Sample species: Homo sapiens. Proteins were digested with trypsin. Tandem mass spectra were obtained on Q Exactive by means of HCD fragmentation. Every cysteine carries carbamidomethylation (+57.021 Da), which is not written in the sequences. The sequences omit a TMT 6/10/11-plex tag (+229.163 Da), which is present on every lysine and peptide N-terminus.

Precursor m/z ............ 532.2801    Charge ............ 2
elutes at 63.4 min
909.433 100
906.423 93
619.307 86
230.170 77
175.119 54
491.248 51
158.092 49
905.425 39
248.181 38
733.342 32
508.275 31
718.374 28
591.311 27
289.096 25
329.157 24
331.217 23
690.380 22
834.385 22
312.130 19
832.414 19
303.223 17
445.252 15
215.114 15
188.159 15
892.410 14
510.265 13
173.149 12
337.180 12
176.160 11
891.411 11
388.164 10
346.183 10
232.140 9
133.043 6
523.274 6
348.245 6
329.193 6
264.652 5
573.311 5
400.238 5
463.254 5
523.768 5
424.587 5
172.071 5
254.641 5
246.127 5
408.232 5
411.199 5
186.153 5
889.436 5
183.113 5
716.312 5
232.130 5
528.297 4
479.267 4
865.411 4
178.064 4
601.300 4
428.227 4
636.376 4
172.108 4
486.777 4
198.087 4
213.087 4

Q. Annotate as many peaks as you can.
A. [(133.04, "immonium C(cam)"), (158.09, "y1-NH3"), (172.07, "int NG"), (175.12, "y1"), (215.11, "y2-NH3"), (230.17, "tag ion"), (232.14, "y2"), (289.10, "int CQ"), (303.22, "a1"), (329.16, "y3-NH3"), (331.22, "b1"), (346.18, "y3"), (388.16, "int CQV"), (428.23, "y4-NH3"), (445.25, "y4"), (463.25, "a2"), (491.25, "b2"), (523.27, "p-H2O(2+)"), (523.77, "p-NH3(2+)"), (573.31, "y5"), (591.31, "a3"), (601.30, "b3-H2O"), (619.31, "b3"), (690.38, "a4"), (716.31, "y6-NH3"), (718.37, "b4"), (733.34, "y6"), (832.41, "b5"), (889.44, "b6")]

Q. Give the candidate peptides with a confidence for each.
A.
  TCQVNGR, high